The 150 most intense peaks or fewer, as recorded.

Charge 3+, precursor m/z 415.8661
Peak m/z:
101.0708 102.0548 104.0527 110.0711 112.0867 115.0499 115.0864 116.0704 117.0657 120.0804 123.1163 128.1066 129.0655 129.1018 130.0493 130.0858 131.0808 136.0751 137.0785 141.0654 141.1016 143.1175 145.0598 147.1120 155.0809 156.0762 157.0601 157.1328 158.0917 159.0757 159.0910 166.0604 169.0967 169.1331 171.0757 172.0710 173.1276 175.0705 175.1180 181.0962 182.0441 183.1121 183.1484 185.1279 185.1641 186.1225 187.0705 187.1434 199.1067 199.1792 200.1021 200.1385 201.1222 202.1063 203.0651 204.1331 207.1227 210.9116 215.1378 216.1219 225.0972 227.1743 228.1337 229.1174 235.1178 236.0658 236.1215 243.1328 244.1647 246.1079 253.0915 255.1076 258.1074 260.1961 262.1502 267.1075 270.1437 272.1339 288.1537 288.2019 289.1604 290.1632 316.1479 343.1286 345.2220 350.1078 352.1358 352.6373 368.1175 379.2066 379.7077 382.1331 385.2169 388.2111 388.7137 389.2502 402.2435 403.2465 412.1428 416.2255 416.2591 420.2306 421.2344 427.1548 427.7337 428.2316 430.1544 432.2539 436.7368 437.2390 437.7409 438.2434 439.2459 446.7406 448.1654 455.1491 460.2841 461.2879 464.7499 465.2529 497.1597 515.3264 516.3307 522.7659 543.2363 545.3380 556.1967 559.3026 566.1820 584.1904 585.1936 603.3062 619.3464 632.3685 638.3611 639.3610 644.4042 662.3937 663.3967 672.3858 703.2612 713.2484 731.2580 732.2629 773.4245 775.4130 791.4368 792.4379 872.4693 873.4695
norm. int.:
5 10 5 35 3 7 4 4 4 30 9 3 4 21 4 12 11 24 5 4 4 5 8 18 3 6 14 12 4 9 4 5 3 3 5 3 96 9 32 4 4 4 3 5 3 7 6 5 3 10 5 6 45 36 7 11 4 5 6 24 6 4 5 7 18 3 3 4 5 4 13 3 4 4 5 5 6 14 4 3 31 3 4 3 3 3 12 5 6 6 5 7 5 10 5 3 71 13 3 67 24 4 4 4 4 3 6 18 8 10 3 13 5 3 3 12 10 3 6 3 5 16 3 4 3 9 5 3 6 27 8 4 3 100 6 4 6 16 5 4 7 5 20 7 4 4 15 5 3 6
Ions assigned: y1+ 175.1180; y2+ 289.1604; y3+ 402.2435; y4+ 515.3264; y5+ 662.3937; y6+ 791.4368; y7++ 464.7499; b2+ 203.0651; b4+ 455.1491; b5+ 584.1904; b6+ 731.2580; y1-NH3+ 158.0917; y2-NH3+ 272.1339; y3-NH3+ 385.2169; y6-H2O+ 773.4245; b5-H2O+ 566.1820; b6-H2O+ 713.2484; a2+ 175.0705; a4+ 427.1548; a5+ 556.1967; a6+ 703.2612; int(DDH) 368.1175; int(DHE) 382.1331; int(DDHE) 497.1597; E immonium 102.0548; H immonium 110.0711; R-NH3 immonium 112.0867; F immonium 120.0804; y2+ isotope 290.1632; y3+ isotope 403.2465; y7++ isotope 465.2529; y4+ isotope 516.3307; b5+ isotope 585.1936; y5+ isotope 663.3967; b6+ isotope 732.2629; y6+ isotope 792.4379
Proposed peptide: SDDHEFIINR
Match confidence: near certain, 99%
Molecular formula: C53H80N16O19 | Monoisotopic mass: 1244.5786 Da | Error: -1.7 ppm | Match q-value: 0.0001 | Source protein: Elongin-C (LOC116298834, A0A6P8IC78) | Location: 34-43 | Measured neutral mass: 1244.576 Da | Cleavage: one end was not made by the enzyme

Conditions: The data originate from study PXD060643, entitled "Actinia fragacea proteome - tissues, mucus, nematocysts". Taxon: Actinia fragacea. Experimental condition: extract: SDT buffer protein extract, trypsin digest. The protease used was trypsin. Instrument: Q Exactive HF (fragmentation by HCD).